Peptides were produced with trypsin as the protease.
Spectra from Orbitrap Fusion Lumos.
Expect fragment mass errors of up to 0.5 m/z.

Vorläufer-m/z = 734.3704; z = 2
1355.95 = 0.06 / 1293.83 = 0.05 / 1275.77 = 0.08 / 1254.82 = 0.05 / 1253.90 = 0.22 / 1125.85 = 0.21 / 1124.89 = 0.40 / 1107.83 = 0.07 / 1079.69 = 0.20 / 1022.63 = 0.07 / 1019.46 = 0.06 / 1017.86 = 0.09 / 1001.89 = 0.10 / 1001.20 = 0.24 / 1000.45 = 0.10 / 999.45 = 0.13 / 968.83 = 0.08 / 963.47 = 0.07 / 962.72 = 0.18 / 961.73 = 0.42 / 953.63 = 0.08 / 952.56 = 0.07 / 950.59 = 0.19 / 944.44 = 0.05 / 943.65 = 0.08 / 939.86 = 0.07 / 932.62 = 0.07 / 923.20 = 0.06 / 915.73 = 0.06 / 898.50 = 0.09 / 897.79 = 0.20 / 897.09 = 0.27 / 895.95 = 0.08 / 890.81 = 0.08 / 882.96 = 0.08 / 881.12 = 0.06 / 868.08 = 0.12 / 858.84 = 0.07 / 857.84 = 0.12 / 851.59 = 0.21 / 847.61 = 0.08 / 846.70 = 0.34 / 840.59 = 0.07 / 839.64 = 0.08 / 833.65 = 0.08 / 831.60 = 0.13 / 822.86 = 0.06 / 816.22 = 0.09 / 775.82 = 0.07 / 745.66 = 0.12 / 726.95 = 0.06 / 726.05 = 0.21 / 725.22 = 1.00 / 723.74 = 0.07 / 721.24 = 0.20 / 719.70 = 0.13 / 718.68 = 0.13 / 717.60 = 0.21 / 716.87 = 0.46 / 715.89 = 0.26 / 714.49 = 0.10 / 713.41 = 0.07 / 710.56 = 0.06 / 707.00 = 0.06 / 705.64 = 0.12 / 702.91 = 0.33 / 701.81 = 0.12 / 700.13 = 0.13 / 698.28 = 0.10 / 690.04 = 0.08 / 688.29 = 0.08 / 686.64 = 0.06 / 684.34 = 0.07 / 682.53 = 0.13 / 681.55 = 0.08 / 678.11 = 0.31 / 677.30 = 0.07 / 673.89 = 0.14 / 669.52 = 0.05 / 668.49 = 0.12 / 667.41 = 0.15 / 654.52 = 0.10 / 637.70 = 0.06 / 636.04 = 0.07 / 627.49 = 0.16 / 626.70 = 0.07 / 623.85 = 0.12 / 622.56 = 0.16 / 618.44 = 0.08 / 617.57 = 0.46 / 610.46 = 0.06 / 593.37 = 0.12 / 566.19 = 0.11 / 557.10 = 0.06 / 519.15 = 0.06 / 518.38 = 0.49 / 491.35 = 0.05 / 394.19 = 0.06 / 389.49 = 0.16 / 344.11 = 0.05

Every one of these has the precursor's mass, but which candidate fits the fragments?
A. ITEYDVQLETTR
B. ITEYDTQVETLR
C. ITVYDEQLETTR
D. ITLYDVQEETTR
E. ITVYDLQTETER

B fits best.

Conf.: 99%
Explained peaks: {"725.22": "parent-H2O++", "518.38": "y4", "617.57": "y5", "961.73": "y8", "1124.89": "y9", "846.70": "y7", "678.11": "y11++", "1253.90": "y10", "1125.85": "y9 isotope", "851.59": "b7", "1079.69": "b9", "950.59": "b8", "962.72": "y8 isotope", "389.49": "y3", "622.56": "b5", "627.49": "y10++", "745.66": "y6", "943.65": "y8-H2O", "1275.77": "b11-H2O", "618.44": "y5 isotope", "847.61": "y7 isotope", "833.65": "b7-H2O", "932.62": "b8-H2O", "1107.83": "y9-NH3", "1293.83": "b11", "1254.82": "y10 isotope"}